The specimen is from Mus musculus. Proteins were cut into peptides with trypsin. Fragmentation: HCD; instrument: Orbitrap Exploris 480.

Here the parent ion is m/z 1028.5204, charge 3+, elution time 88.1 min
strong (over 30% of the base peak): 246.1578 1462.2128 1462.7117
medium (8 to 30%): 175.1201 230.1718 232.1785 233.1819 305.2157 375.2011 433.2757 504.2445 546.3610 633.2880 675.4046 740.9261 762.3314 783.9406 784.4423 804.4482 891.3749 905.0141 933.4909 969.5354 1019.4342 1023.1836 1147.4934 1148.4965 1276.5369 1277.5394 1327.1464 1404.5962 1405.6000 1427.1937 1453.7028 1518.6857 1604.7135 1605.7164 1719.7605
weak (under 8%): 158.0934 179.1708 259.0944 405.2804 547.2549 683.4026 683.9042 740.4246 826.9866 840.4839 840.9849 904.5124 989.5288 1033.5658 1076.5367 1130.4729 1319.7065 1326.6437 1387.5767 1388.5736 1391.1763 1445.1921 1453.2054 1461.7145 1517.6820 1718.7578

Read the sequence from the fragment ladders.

Neutral mass 3082.539 Da (precursor m/z 1028.5204, 3+).

Reading the y ions from the C-terminus, with water plus a proton (19.018) as the start:
y1 175.1201: +156.1023 = R
y2 246.1578: +71.0377 = A
y3 375.2011: +129.0433 = E
y4 504.2445: +129.0434 = E
y5 633.2880: +129.0435 = E
y6 762.3314: +129.0434 = E
y7 891.3749: +129.0435 = E
y8 1019.4342: +128.0593 = Q
y9 1147.4934: +128.0592 = Q
y10 1276.5369: +129.0435 = E
y11 1404.5962: +128.0593 = Q
y12 1517.6820: +113.0858 = L/I
y13 1604.7135: +87.0315 = S
y14 1718.7578: +114.0443 = N
MH+ - last y ion: 1364.79 = a stretch that the mass alone does not identify

The b series is read from the N-terminus and starts from a proton (1.007):
b1 433.2757: +432.2684 = Q with the terminal +304.21
b2 546.3610: +113.0853 = L/I
b3 675.4046: +129.0436 = E
b4 804.4482: +129.0436 = E
b5 933.4909: +129.0427 = E

The complement of y 1718.7578 lies 432.31 from b 933.4909: K(+304.21)

The matching peptide is [TMTpro]-QLEEEK[TMTpro]NSLQEQQEEEEEAR; 3082.519 Da is its calculated mass. Note that the steps do not separate L from I.

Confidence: 99%
Fragment assignments:
175.1201  y1 +R
246.1578  y2 +A
375.2011  y3 +E
504.2445  y4 +E
633.2880  y5 +E
762.3314  y6 +E
891.3749  y7 +E
1019.4342  y8 +Q
1147.4934  y9 +Q
1276.5369  y10 +E
1404.5962  y11 +Q
1517.6820  y12 +L
1604.7135  y13 +S
1718.7578  y14 +N
433.2757  b1 +[TMTpro]-Q
546.3610  b2 +L
675.4046  b3 +E
804.4482  b4 +E
933.4909  b5 +E
683.4026  b6++ +K[TMTpro]
740.4246  b7++ +N
783.9406  b8++ +S
840.4839  b9++ +L
904.5124  b10++ +Q
158.0934  y1-NH3
1130.4729  y9-NH3
1387.5767  y11-NH3
405.2804  a1
259.0944  int EE
305.2157  whole tag
683.9042  b6++ 13C
740.9261  b7++ 13C
784.4423  b8++ 13C
840.9849  b9++ 13C
905.0141  b10++ 13C
1148.4965  y9 13C
1277.5394  y10 13C
1388.5736  y11-NH3 13C
1405.6000  y11 13C
1518.6857  y12 13C
1605.7164  y13 13C
1719.7605  y14 13C